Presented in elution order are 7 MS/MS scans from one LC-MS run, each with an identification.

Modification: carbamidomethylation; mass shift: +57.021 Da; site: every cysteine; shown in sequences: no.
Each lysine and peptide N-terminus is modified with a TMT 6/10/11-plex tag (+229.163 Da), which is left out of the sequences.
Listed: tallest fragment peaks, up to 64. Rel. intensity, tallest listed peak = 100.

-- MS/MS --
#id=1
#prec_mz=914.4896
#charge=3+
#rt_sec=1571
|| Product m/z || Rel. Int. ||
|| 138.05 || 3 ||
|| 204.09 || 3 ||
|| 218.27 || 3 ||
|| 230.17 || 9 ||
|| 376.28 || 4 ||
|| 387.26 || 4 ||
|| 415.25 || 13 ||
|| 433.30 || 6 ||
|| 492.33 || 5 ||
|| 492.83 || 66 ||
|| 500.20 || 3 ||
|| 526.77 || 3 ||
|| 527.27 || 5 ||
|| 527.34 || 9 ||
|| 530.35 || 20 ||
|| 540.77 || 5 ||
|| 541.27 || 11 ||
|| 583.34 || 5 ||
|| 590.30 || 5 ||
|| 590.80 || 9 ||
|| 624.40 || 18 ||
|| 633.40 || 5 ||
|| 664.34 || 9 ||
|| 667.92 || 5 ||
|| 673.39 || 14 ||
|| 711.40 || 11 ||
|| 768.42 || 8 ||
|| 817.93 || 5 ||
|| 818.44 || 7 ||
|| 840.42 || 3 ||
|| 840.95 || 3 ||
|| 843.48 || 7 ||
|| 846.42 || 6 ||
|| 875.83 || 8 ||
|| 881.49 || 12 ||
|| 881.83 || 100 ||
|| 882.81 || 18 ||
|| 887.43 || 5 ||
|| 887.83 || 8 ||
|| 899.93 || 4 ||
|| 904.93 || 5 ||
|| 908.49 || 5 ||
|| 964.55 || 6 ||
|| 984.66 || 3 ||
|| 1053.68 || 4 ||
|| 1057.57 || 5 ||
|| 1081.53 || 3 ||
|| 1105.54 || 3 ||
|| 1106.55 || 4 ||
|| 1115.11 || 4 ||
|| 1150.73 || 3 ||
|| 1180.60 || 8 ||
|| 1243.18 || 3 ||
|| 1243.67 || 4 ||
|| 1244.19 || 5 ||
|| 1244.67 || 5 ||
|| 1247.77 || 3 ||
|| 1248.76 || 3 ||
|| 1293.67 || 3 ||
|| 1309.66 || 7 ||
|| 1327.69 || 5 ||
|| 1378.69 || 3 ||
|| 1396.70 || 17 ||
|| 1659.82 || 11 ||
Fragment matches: 230.17 is whole tag, 376.28 is y1+, 387.26 is a2+, 415.25 is b2+, 433.30 is y2+, 492.83 is y5++, 527.34 is y6-H3PO4++, 530.35 is y3+, 583.34 is b4+, 624.40 is y8-H3PO4++, 667.92 is y9-H3PO4++, 673.39 is y8++, 711.40 is b5+, 768.42 is b6+, 881.83 is p-H3PO4+++, 908.49 is p-H2O+++, 964.55 is b8+, 984.66 is y5+, 1053.68 is y6-H3PO4+, 1057.57 is b17-H3PO4++, 1106.55 is b17++, 1150.73 is y7-H3PO4+, 1309.66 is b11+, 1378.69 is b12-H2O+, 1396.70 is b12+, 1659.82 is b15-H3PO4+
Interpretation: GQPAQGPVSEESPPS(ph)PKPGK (confident, 99%)
Monoisotopic mass: 2740.4405 Da; Cleavages seen: 11 of 19; Residues the ladder does not order: G1-Q2, P3-A4, P7-V8, S9-E11, P13-S15, P16-K17

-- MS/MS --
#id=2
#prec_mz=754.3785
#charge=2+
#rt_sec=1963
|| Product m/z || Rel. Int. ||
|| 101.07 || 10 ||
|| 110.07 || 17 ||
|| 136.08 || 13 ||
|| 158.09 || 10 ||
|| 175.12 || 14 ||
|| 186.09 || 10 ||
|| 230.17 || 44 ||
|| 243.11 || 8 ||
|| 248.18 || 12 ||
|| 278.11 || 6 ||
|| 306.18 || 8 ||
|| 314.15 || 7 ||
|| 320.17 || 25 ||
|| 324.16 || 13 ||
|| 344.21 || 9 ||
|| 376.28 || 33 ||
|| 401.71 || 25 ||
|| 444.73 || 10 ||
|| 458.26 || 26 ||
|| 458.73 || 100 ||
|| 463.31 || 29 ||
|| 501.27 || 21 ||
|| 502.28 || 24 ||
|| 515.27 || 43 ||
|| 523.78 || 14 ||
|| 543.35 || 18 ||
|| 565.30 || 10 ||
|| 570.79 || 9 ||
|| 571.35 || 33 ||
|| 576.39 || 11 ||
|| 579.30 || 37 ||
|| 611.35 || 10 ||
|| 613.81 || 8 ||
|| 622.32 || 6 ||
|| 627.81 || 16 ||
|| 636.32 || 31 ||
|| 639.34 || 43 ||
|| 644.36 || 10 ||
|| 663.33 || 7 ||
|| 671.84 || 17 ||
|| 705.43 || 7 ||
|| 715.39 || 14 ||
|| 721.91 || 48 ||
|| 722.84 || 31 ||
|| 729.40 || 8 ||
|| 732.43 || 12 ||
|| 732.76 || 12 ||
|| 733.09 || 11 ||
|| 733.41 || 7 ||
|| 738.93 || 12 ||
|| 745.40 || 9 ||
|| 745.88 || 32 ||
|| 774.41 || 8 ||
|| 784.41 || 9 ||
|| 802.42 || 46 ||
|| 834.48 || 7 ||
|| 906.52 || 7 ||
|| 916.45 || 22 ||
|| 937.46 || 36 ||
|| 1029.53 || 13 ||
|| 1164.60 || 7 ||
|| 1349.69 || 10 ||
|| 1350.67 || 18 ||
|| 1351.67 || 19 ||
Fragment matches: 101.07 is imm Q, 110.07 is imm H, 136.08 is imm Y, 230.17 is whole tag, 314.15 is QNA internal, 401.71 is b5++, 458.73 is b6++, 502.28 is b3+, 515.27 is b7++, 570.79 is b8-NH3++, 579.30 is b8++, 611.35 is a4+, 627.81 is b9-NH3++, 636.32 is b9++, 639.34 is b4+, 663.33 is b10-NH3++, 671.84 is b10++, 916.45 is b6+, 1029.53 is b7+
Interpretation: SNAHYNLQNAF (confident, 99%)
Monoisotopic mass: 1506.7418 Da; Cleavages seen: 8 of 10; Protein: Spectrin beta chain (Sptbn1, A6JQC5); Peptide ends: one end was not made by the enzyme; Residues the ladder does not order: S1-A3

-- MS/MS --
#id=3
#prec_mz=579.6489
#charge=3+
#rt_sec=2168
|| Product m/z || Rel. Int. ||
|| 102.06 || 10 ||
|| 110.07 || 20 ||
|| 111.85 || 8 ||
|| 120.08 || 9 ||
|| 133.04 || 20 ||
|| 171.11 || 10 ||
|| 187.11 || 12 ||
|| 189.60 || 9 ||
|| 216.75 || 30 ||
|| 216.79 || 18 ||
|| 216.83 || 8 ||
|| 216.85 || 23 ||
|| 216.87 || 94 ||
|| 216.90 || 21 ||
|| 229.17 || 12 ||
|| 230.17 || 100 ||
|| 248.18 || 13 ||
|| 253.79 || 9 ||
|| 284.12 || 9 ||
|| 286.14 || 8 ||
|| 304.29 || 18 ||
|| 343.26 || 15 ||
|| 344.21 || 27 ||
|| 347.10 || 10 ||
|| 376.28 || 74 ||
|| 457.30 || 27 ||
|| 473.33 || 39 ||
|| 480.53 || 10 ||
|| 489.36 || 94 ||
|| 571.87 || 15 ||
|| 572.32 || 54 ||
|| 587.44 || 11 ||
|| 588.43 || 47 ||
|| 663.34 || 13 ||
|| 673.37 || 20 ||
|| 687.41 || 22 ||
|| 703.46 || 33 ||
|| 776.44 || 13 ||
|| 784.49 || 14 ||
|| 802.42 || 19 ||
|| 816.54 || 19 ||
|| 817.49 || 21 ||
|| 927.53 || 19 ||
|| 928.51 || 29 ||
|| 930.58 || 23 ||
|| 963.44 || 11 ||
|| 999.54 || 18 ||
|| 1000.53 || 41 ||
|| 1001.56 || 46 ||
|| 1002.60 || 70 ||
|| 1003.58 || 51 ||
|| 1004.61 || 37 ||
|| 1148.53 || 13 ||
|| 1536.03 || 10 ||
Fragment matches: 102.06 is imm E, 133.04 is imm C(cam), 230.17 is whole tag, 343.26 is b1+, 347.10 is CAD internal, 376.28 is y1+, 457.30 is b2+, 489.36 is y2+, 588.43 is y3+, 673.37 is b4+, 703.46 is y4+, 802.42 is b5+, 1148.53 is b8+
Interpretation: LNSEECADVLK as its M+1 isotope (confident, 99%)
Monoisotopic mass: 1734.9228 Da; Cleavages seen: 8 of 10; Residues the ladder does not order: S3-E4, C6-A7

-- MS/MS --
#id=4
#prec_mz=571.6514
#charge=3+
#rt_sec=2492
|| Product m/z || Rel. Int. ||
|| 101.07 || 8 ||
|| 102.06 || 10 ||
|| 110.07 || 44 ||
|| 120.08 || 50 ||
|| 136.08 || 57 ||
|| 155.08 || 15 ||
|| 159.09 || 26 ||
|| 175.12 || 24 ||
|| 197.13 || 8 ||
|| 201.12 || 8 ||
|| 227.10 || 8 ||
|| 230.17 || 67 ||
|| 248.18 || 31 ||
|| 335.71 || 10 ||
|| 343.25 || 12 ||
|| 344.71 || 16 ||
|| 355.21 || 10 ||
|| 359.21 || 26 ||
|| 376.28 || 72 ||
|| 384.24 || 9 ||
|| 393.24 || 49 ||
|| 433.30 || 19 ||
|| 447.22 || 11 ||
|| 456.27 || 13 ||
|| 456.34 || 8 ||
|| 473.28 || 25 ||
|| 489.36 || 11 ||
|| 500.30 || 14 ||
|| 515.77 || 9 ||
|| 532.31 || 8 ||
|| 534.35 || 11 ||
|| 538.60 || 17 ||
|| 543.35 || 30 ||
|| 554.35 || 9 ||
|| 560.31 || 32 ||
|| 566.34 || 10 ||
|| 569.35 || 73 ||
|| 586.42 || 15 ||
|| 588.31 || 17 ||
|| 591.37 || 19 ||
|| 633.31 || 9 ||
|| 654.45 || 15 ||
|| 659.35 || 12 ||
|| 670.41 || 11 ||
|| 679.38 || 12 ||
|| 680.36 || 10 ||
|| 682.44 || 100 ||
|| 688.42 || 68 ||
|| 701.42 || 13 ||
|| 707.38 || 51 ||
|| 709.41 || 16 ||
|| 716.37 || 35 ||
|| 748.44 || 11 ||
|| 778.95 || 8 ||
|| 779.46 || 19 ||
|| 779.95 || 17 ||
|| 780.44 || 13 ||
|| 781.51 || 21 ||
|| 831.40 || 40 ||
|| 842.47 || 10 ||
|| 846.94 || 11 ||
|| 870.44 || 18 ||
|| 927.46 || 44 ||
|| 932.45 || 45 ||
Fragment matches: 102.06 is imm E, 175.12 is y1+, 230.17 is whole tag, 359.21 is b1+, 456.27 is b2+, 569.35 is b3+, 588.31 is y5+, 659.35 is y6+, 682.44 is b4+, 716.37 is y7+, 781.51 is b5+, 831.40 is y8+, 932.45 is y9+
Interpretation: EPLLVTN(deam)GADNALR (confident, 99%)
Monoisotopic mass: 1711.9308 Da; Cleavages seen: 10 of 13; Protein: WD repeat domain 36 (Wdr36, F1MA04); Residues the ladder does not order: D10-L13
Likely interfering peptide: GCLFYGPPGTGK, charge 3, m/z 571.31; its peaks: 376.28 is y1+, 433.30 is y2+, 447.22 is b2+, 534.35 is y3+, 560.31 is b3+, 591.37 is y4+, 688.42 is y5+, 707.38 is b4+, 870.44 is b5+, 927.46 is b6+

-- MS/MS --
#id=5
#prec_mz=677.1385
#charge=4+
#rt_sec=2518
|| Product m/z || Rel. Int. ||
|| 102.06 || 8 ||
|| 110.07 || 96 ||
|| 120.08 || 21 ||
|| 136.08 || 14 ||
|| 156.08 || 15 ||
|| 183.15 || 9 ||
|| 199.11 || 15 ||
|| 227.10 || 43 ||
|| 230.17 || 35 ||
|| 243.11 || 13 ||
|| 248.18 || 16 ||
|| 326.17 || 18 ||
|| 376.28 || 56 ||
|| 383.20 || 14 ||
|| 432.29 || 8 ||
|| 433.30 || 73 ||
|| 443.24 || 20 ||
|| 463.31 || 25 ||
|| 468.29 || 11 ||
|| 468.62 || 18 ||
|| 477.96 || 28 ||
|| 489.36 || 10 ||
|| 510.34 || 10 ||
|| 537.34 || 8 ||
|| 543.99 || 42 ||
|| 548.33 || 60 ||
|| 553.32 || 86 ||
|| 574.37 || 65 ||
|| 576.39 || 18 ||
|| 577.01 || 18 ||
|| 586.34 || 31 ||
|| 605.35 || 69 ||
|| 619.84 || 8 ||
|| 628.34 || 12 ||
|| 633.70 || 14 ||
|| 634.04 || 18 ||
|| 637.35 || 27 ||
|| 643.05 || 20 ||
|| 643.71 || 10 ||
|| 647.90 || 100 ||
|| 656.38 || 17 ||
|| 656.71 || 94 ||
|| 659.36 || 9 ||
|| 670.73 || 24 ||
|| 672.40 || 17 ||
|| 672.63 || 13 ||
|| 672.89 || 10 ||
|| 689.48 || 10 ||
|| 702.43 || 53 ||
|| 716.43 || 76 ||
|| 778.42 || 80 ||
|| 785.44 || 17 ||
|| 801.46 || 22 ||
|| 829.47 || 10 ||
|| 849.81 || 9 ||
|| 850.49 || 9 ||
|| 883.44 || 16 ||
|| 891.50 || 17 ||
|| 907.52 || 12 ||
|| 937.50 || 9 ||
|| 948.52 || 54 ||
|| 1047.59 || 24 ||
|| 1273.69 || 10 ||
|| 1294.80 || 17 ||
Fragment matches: 102.06 is imm E, 110.07 is imm H, 120.08 is imm F, 136.08 is imm Y, 199.11 is PE-CO internal, 227.10 is PE internal, 230.17 is whole tag, 326.17 is PEV internal, 376.28 is y1+, 383.20 is PEVG internal, 432.29 is b3++, 433.30 is y2+, 477.96 is b8+++, 510.34 is b5++, 548.33 is y3+, 553.32 is b10+++, 574.37 is b6++, 586.34 is b11+++, 605.35 is b12+++, 628.34 is y10-H2O++, 637.35 is y10++, 643.05 is b13+++, 647.90 is b7++, 659.36 is y4-H2O+, 672.63 is p-NH3++++, 672.89 is p-NH3++++ M+1, 716.43 is b8++, 778.42 is y5+, 829.47 is b10++, 891.50 is y6+, 907.52 is b12++, 948.52 is y7+, 1047.59 is y8+, 1273.69 is y10+, 1294.80 is b7+
Interpretation: KLYGVQFHPEVGLTEN(deam)GK as its M+1 isotope (fairly confident, 90%)
Monoisotopic mass: 2703.5204 Da; Cleavages seen: 12 of 17; Protein: GMP synthase [glutamine-hydrolyzing] (Gmps, Q4V7C6); Residues the ladder does not order: K1-Y3, G4-V5, P9-E10, T14-E15

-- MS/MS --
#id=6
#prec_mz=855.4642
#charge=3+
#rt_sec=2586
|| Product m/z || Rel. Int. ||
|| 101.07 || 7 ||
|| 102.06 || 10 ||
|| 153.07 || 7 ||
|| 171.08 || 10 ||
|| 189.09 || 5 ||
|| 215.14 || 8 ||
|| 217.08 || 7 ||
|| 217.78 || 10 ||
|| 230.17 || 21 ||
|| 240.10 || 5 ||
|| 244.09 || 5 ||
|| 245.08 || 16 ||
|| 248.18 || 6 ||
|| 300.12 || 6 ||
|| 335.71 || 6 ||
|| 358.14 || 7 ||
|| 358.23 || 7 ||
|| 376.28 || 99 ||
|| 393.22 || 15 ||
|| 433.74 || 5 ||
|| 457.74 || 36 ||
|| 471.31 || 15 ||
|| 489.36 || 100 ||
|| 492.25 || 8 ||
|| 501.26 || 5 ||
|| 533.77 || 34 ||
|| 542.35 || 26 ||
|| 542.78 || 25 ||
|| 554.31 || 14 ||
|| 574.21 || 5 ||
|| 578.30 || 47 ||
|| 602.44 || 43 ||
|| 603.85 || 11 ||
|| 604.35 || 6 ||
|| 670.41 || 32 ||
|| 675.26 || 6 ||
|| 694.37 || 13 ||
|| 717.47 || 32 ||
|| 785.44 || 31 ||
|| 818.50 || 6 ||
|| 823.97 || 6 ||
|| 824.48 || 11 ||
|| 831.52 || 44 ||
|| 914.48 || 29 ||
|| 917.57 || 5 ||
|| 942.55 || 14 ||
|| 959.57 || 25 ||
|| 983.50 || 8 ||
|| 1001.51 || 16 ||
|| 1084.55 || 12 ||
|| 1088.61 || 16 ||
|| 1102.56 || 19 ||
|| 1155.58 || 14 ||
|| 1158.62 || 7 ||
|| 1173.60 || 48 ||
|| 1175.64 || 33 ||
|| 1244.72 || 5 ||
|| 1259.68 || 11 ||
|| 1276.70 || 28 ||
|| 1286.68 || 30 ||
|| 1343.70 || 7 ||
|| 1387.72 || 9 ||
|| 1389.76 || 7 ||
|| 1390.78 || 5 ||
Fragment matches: 101.07 is imm Q, 102.06 is imm E, 171.08 is ST-H2O internal, 189.09 is ST internal, 215.14 is IT internal, 217.08 is ES internal, 230.17 is whole tag, 244.09 is QD internal, 245.08 is DE internal, 358.14 is QND internal, 358.23 is b1+, 376.28 is y1+, 471.31 is b2+, 489.36 is y2+, 542.35 is b3+, 602.44 is y3+, 670.41 is b4+, 717.47 is y4+, 785.44 is b5+, 831.52 is y5+, 914.48 is b6+, 942.55 is y6-NH3+, 959.57 is y6+, 983.50 is b7-H2O+, 1001.51 is b7+, 1084.55 is b8-H2O+, 1088.61 is y7+, 1102.56 is b8+, 1155.58 is b9-H2O+, 1158.62 is y8-NH3+, 1173.60 is b9+, 1276.70 is y9+, 1286.68 is b10+, 1387.72 is b11+
Interpretation: QLAQDESTAITSEQNDILK as its M+2 isotope (confident, 99%)
Monoisotopic mass: 2561.3590 Da; Cleavages seen: 18 of 18; Residues the ladder does not order: none

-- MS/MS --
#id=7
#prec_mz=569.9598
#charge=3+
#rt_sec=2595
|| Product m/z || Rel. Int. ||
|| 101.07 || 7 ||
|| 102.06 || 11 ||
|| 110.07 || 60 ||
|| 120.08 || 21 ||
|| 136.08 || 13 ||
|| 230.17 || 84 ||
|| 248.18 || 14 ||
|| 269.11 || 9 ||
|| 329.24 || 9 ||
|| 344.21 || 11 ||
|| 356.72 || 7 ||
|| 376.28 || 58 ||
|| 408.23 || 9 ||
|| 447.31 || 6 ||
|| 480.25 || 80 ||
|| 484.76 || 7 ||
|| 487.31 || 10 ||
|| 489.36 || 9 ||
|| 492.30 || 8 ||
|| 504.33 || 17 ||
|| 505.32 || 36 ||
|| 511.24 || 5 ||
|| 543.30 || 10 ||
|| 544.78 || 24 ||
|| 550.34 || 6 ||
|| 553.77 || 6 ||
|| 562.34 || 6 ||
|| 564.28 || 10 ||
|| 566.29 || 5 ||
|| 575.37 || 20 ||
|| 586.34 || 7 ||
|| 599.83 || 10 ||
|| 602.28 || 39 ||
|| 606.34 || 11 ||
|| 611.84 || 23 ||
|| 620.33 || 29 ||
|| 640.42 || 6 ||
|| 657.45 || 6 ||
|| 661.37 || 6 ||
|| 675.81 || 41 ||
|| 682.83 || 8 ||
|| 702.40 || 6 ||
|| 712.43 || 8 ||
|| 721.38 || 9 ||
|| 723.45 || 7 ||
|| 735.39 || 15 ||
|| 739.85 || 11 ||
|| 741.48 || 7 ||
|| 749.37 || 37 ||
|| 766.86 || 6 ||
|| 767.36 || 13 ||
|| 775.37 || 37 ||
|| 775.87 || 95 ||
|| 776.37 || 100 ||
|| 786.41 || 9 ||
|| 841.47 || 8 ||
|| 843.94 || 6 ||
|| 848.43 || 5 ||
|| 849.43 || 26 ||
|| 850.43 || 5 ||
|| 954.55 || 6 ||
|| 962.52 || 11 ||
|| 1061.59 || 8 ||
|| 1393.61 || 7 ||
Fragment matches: 102.06 is imm E, 120.08 is imm F, 230.17 is whole tag, 344.21 is b1+, 376.28 is y1+, 480.25 is y6++, 487.31 is y2-H2O+, 505.32 is y2+, 544.78 is y7++, 564.28 is p-NH3+++, 620.33 is b3+, 682.83 is y9++, 721.38 is a4+, 749.37 is b4+, 848.43 is b5+
Interpretation: NFEEVAFDEK plus a sodium ion in place of a proton (+21.982 Da), site not determined (fairly confident, 90%)
Protein: Protein disulfide-isomerase (P4hb, P04785)

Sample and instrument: Sample from Rattus norvegicus. Recorded for this sample: material: adenohypophysis; multiplexed conditions: negative control and GnRH (gonadorelin) treated. The protein sample was treated with trypsin for digestion. Instrument: Q Exactive HF; fragmentation: HCD.